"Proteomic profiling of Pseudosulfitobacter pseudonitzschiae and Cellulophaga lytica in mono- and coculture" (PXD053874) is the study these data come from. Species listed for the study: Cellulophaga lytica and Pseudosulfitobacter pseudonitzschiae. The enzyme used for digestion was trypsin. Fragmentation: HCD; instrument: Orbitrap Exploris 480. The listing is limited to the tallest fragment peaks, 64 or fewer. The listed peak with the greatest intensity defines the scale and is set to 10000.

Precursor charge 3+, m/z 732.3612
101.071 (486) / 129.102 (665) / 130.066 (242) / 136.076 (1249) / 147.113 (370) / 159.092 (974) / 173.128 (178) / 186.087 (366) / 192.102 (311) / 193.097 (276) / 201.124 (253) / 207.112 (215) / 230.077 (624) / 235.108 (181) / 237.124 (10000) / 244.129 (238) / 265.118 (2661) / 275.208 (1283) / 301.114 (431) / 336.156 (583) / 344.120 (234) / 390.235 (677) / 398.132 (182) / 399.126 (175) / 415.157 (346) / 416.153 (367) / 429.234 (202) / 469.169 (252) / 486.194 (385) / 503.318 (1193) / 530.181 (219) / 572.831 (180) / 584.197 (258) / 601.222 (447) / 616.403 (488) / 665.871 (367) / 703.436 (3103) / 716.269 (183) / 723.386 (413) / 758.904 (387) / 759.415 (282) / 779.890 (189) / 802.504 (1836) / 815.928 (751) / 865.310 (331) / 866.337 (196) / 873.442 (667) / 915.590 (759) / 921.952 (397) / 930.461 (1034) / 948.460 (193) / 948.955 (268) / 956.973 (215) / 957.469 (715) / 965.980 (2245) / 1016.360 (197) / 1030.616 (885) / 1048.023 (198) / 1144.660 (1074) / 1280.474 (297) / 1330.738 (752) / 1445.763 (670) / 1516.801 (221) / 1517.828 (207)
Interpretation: TYANDNADWNDLVSILDKK
Assignment confidence: firm, 99%
PTMs: none; Molecular formula: C96H147N25O34; Calculated mass: 2194.0542 Da; Precursor error: +3.4 ppm; Intensity explained: 87%; From protein: Aminopeptidase N (Celly_0857, F0RD02); Residues: 433-451; Organism: Cellulophaga lytica; Residues whose order the peaks leave open: T1-Y2
Peak identities: {"129.10": "y1-H2O+", "136.08": "immonium Y", "147.11": "y1+", "159.09": "immonium W", "173.13": "int. SI-CO", "186.09": "int. AN", "201.12": "int. SI", "207.11": "int. YA-CO", "230.08": "int. ND", "235.11": "int. YA", "237.12": "a2+", "244.13": "int. DK", "265.12": "b2+", "275.21": "y2+", "301.11": "int. AND", "336.16": "b3+", "344.12": "int. NDN", "390.24": "y3+", "415.16": "int. ANDN", "429.23": "int. SILD", "503.32": "y4+", "572.83": "y10++", "616.40": "y5+", "665.87": "y11++", "703.44": "y6+", "723.39": "y12++", "758.90": "y13++", "802.50": "y7+", "815.93": "y14++", "873.44": "y15++", "915.59": "y8+", "921.95": "y16-NH3++", "930.46": "y16++", "956.97": "y17-H2O++", "957.47": "y17-NH3++", "965.98": "y17++", "1030.62": "y9+", "1144.66": "y10+", "1280.47": "b11+", "1330.74": "y11+", "1445.76": "y12+", "1516.80": "y13+"}